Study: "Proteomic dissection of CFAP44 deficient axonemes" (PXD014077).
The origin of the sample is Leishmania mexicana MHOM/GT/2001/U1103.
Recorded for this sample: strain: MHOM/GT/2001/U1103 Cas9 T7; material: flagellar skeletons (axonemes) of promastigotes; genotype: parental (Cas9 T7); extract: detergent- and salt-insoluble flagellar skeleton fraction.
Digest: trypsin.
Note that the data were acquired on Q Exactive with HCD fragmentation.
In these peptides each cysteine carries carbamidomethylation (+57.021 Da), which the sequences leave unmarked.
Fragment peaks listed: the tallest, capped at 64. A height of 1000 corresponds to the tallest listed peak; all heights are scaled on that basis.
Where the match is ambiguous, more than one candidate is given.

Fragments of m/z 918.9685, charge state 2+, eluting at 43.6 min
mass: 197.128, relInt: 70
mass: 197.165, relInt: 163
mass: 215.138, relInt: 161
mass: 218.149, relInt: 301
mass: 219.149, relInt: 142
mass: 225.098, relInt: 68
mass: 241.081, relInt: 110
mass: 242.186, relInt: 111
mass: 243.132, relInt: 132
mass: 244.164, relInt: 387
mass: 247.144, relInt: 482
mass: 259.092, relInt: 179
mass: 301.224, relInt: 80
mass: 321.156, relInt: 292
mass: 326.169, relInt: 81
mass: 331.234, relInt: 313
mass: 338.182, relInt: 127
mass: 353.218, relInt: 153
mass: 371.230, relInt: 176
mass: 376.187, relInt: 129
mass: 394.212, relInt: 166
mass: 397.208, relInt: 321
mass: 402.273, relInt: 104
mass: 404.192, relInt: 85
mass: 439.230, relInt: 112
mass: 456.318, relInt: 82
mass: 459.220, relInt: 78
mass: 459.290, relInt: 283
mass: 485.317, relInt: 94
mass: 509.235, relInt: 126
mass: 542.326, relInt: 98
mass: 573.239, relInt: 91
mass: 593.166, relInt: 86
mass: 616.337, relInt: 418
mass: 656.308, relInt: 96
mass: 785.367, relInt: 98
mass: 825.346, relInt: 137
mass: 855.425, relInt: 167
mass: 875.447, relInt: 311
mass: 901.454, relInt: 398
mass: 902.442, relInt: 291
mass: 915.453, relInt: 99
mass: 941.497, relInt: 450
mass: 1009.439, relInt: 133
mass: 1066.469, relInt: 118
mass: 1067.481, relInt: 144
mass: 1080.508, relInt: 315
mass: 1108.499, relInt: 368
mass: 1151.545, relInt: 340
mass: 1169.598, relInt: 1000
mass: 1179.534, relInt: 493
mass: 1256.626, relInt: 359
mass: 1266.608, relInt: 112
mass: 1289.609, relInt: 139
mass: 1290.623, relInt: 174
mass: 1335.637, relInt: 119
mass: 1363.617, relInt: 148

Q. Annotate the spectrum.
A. 218.149 = y2 +AK, 331.234 = y3 +L, 402.273 = y4 +A, 459.290 = y5 +G, 1066.469 = y10, 1179.534 = y11 +I, 1266.608 = y12 +S, 242.186 = b2 +KL, 371.230 = b3 +E, 542.326 = y6-CH4SO, 353.218 = b3-H2O, 1067.481 = y10 M+1

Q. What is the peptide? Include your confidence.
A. KLELSSISDEEM(+15.99)GALAK
Estimated confidence: 99%
Other candidates: none